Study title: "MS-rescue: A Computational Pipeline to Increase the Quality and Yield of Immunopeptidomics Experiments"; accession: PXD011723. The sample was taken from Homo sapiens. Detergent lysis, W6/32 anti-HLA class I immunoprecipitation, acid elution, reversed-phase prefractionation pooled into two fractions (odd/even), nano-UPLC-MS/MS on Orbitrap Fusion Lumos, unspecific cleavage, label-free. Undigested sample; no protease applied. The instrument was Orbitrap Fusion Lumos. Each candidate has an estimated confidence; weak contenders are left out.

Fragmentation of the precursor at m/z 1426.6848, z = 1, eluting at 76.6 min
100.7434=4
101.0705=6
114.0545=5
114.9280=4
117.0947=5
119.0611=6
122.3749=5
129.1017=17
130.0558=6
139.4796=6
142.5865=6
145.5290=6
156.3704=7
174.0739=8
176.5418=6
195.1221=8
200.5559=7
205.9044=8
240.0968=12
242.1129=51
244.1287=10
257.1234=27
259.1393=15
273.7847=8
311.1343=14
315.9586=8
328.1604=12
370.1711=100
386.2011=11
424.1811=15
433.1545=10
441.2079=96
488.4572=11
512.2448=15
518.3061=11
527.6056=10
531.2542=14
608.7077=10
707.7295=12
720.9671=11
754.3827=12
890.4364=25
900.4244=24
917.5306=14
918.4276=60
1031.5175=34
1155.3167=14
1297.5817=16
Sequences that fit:
1. [+42.0106]-AQQAADKYLYVD, probability 99%
Elemental formula: C64H95N15O22; Calculated mass: 1425.6776 Da; Explained intensity: 59%; Backbone bonds with an ion: 7 of 11; Protein match: Myosin-9 (MYH9, P35579); Location: 2-13; Taxon: Homo sapiens
Peak annotations:
ion	m/z
immonium Q	101.0705
b1	114.0545
b2	242.1129
int DK	244.1287
int QQ	257.1234
int QQA	328.1604
b3	370.1711
int AADK	386.2011
b4	441.2079
b5	512.2448
a8	890.4364
b8-H2O	900.4244
b8	918.4276
b9	1031.5175